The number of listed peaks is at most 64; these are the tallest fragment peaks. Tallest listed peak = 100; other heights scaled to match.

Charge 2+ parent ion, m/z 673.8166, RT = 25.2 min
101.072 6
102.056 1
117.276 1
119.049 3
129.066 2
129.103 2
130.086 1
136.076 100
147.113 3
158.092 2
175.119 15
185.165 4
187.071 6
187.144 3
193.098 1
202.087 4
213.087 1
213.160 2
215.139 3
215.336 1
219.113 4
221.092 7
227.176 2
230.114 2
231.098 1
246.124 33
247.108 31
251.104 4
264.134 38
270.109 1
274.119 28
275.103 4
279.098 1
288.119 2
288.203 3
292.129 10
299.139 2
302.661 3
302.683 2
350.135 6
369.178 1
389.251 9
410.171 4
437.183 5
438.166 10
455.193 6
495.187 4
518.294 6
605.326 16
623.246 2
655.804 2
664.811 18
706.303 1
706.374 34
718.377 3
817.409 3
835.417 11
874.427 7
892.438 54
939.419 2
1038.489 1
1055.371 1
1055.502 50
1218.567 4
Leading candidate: QYYGETSETLR (0.99)
Modifications: none
Chemical formula: C58H87N15O22
Calculated monoisotopic mass: 1345.6150 Da
Bonds covered: 10 of 10
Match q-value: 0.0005
Peaks accounted for: a1 at 101.072, imm. E at 102.056, imm. Y at 136.076, y1-17 at 158.092, y1 at 175.119, int. GE at 187.071, int. TL-28 at 187.144, int. YG-28 at 193.098, int. ET-18 at 213.087, int. TL at 215.139, int. YG at 221.092, int. ET at 231.098, a2 at 264.134, int. GET-18 at 270.109, b2-18 at 274.119, b2-17 at 275.103, int. GET at 288.119, y2 at 288.203, b2 at 292.129, int. YGE at 350.135, y3 at 389.251, b3-18 at 437.183, b3-17 at 438.166, b3 at 455.193, b4-17 at 495.187, y4 at 518.294, y5 at 605.326, b5-18 at 623.246, precursor-18^2+ at 664.811, y6 at 706.374, y7-18 at 817.409, y7 at 835.417, y8-18 at 874.427, y8 at 892.438, y9 at 1055.502, y10 at 1218.567

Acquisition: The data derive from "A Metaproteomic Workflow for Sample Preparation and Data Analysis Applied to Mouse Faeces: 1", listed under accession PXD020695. Experimental condition: organism: mouse gut metagenome; material: faeces. The enzyme used for digestion was trypsin. Instrument: Q Exactive HF (fragmentation by HCD).